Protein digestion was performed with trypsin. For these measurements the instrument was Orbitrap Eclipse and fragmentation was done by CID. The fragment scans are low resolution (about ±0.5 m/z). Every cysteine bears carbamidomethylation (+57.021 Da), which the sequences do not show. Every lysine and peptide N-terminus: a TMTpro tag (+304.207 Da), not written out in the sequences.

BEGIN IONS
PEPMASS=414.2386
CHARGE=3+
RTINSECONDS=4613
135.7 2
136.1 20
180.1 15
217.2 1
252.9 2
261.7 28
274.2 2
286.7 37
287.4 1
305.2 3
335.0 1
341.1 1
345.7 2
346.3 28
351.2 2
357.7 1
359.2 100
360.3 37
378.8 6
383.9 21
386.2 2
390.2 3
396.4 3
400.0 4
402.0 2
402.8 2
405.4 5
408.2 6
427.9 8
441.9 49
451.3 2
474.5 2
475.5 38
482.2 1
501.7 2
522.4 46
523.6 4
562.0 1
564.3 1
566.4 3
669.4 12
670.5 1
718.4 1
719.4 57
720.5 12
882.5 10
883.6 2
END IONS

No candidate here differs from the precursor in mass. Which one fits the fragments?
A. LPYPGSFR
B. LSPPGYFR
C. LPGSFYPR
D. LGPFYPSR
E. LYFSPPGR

D
Count of matched b and y ions: 0 for A, 0 for B, 3 for C, 10 for D and 0 for E.

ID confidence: 99%
Peak identities: 136.1: imm. Y, 180.1: y3^2+, 261.7: y4^2+, 351.2: b4-H2O^2+, 359.2: y3, 383.9: y6^2+, 390.2: a1, 408.2: precursor-H2O^3+, 441.9: b5^2+, 475.5: b2, 522.4: y4, 669.4: y5, 670.5: y5 isotope, 719.4: b4, 720.5: b4 isotope, 882.5: b5, 883.6: b5 isotope